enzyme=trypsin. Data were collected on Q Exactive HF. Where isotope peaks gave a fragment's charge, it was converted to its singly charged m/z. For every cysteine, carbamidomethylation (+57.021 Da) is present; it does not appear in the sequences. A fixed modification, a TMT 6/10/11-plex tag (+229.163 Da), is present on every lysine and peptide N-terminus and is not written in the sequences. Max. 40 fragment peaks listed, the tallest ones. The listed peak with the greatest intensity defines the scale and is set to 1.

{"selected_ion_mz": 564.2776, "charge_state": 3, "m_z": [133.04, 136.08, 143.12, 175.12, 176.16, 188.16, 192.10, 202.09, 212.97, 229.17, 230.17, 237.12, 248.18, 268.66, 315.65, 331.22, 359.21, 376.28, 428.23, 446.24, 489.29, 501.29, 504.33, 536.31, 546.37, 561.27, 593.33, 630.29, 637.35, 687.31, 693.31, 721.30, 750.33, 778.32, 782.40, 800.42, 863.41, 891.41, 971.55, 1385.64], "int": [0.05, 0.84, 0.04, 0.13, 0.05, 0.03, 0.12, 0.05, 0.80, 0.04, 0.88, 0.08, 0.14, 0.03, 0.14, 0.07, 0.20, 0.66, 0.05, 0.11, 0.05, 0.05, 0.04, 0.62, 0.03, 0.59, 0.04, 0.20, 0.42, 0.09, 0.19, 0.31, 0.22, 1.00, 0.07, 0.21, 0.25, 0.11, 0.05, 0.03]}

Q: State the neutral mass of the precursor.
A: 1689.811 Da; that is (m/z − 1.00728) times 3.

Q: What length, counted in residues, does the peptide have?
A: Residue count: 10.

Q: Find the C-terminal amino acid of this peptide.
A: The residue is lysine (K).

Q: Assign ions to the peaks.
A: y1+ +K (376.28), y2+ +C (536.31), y2++ (268.66), y3+ +T (637.35), y4+ +Y (800.42), b1+ +E (359.21), b2+ +S (446.24), b3+ +D (561.27), b4+ +C (721.30), b5+ +G (778.32), b6+ +I (891.41), y4-H2O+ (782.40), b2-H2O+ (428.23), a1+ (331.22), a4+ (693.31), a5+ (750.33), a6+ (863.41), C(cam) immonium (133.04), Y immonium (136.08), whole tag (230.17)

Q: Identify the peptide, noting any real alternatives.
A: ESDCGIYTCK
Confidence: 0.99
Alternative assignments: -

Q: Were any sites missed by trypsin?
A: No, none.

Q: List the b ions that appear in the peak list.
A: b1, b2, b3, b4, b5 and b6.

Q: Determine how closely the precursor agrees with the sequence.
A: Theoretical m/z = 564.2775, thus error = +0.1 ppm.

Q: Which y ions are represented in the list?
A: y1, y2, y3 and y4.